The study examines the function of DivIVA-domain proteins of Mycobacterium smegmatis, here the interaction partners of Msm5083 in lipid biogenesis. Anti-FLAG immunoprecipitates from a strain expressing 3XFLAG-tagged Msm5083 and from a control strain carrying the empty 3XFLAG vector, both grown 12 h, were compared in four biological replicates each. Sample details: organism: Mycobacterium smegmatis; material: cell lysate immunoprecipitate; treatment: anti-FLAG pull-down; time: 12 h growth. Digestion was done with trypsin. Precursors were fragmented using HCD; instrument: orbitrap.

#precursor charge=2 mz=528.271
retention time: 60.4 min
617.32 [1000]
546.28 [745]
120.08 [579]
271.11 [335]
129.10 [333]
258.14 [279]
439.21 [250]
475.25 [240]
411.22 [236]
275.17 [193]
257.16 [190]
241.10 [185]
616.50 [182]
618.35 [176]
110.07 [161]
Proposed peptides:
#1 (pyro)-QDVLAAAEQK 0.90
Modifications: cyclisation to pyroglutamate on the N-terminus
Chemical formula: C45H74N12O17
Calculated mass: 1054.5295 Da
Share of listed intensity explained: 68%
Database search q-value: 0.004
Observed mass: 1054.527 Da
Peak annotations:
* 275.17 = y2+
* 475.25 = y4+
* 546.28 = y5+
* 617.32 = y6+
* 439.21 = b4+
* 129.10 = y1-H2O+
* 257.16 = y2-H2O+
* 258.14 = y2-NH3+
* 411.22 = a4+